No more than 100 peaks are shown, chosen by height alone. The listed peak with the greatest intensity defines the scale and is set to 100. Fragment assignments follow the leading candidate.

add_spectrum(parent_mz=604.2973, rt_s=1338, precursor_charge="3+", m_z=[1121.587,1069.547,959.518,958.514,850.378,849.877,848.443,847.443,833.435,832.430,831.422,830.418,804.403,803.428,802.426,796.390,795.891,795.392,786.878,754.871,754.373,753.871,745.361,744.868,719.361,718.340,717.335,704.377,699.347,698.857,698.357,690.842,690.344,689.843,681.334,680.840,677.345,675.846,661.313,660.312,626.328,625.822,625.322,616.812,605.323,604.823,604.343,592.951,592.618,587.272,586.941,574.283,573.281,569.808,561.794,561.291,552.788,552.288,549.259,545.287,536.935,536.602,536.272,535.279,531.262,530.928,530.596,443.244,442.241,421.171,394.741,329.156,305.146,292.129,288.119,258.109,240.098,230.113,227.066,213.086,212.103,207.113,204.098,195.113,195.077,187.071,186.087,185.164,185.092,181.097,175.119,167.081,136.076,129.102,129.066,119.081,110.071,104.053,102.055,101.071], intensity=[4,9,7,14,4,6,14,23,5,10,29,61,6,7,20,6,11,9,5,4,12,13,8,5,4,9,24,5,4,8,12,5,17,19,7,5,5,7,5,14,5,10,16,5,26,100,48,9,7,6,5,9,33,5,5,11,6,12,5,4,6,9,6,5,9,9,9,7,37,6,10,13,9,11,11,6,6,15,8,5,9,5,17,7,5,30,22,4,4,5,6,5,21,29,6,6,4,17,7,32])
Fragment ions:
immonium Q: 101.071
immonium E: 102.055
immonium M: 104.053
immonium Y: 136.076
y2-H2O: 186.087
y2-NH3: 187.071
y2: 204.098
internal-QT-H2O: 212.103
internal-QT: 230.113
internal-QE-H2O: 240.098
internal-QE: 258.109
y3-NH3: 288.119
internal-YQ: 292.129
y3: 305.146
b3: 329.156
internal-YQE: 421.171
b4: 442.241
b4 isotope: 443.244
a5: 545.287
b10-H2O 2+: 552.288
b10-H2O 2+ isotope: 552.788
b10 2+: 561.291
b10 2+ isotope: 561.794
b5: 573.281
b5 isotope: 574.283
b11-NH3 2+: 616.812
b11 2+: 625.322
b11 2+ isotope: 625.822
b11 2+ 2nd isotope: 626.328
b6: 660.312
b6 isotope: 661.313
b12-H2O 2+: 680.840
b12-NH3 2+: 681.334
b12 2+: 689.843
b12 2+ isotope: 690.344
b12 2+ 2nd isotope: 690.842
b7: 717.335
b7 isotope: 718.340
b13-H2O 2+: 744.868
b13-NH3 2+: 745.361
b13 2+: 753.871
b13 2+ isotope: 754.373
b13 2+ 2nd isotope: 754.871
b14-H2O 2+: 795.392
b14-H2O 2+ isotope: 795.891
b14-H2O 2+ 2nd isotope: 796.390
a8: 802.426
a8 isotope: 803.428
b14 2+: 804.403
b8: 830.418
b8 isotope: 831.422
b8 2nd isotope: 832.430
b8 3rd isotope: 833.435
b9: 958.514
b9 isotope: 959.518
b10: 1121.587
Candidates:
1. RGDLMSGLKYQEQTQG, secure, 99%
Mods: none
Chemical formula: C75H123N23O27S
Theoretical neutral mass: 1809.8679 Da
Precursor mass error: +1.2 ppm
Explained intensity: 60%
Bond coverage: 12 of 15
Residues whose order the peaks leave open: R1-D3, Q15-G16

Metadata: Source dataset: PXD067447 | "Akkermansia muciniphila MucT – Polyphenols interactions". Sample origin: Akkermansia muciniphila ATCC BAA-835. Digested with trypsin. Instrument: Orbitrap Exploris 480, HCD.